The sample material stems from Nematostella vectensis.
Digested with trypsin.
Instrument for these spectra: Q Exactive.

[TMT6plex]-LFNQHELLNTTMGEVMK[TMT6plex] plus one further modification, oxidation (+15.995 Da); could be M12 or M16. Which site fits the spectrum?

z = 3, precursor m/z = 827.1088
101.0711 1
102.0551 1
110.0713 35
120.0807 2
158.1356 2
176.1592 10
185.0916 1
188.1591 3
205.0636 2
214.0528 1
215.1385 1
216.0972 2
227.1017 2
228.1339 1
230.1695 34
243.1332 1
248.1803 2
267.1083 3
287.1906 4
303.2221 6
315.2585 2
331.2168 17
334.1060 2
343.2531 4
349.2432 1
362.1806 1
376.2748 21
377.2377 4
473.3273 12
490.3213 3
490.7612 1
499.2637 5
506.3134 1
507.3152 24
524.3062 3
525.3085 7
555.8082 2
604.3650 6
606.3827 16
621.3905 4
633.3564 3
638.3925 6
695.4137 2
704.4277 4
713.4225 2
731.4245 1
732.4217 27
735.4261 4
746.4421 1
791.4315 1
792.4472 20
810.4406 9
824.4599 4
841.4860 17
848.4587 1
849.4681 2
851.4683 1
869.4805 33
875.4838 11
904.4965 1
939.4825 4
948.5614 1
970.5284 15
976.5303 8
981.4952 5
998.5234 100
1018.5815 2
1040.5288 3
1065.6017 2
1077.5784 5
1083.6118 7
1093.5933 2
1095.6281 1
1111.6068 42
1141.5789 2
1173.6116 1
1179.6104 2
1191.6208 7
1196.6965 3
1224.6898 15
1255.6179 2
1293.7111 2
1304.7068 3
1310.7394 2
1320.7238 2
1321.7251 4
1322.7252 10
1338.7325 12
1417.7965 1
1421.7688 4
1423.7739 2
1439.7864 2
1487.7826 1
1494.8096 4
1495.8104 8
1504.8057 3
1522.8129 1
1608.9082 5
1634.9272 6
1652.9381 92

Site assignment: M12 ([TMT6plex]-LFNQHELLNTTM[Oxidation]GEVMK[TMT6plex]). The site that agrees with y2 at 507.3152, y3 at 606.3827 and y5 at 792.4472 is M12 and not M16.

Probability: 0.99
Ions assigned: y1 376.2748, y2 507.3152, y3 606.3827, y4 735.4261, y5 792.4472, y6 939.4825, y7 1040.5288, y8 1141.5789, y9 1255.6179, b1 343.2531, b2 490.3213, b3 604.3650, b4 732.4217, b5 869.4805, b6 998.5234, b7 1111.6068, b8 1224.6898, b9 1338.7325, b10 1439.7864, y6-CH4SO 875.4838, y7-CH4SO 976.5303, y8-CH4SO 1077.5784, y9-CH4SO 1191.6208, y10-CH4SO 1304.7068, y11-CH4SO 1417.7965, b5-H2O 851.4683, b6-NH3 981.4952, b6-H2O++ 490.7612, b7-H2O 1093.5933, b9-H2O 1320.7238, b10-H2O 1421.7688, b11-H2O 1522.8129, a1 315.2585, a4 704.4277, a5 841.4860, a6 970.5284, a7 1083.6118, a8 1196.6965, a9 1310.7394, internal-M[Oxidation]G 205.0636, internal-EL-CO 215.1385, internal-NT 216.0972, internal-LN 228.1339, internal-EL 243.1332, internal-HE 267.1083, internal-M[Oxidation]GE 334.1060, imm(Q) 101.0711, imm(E) 102.0551, imm(H) 110.0713, imm(F) 120.0807, cleaved tag 230.1695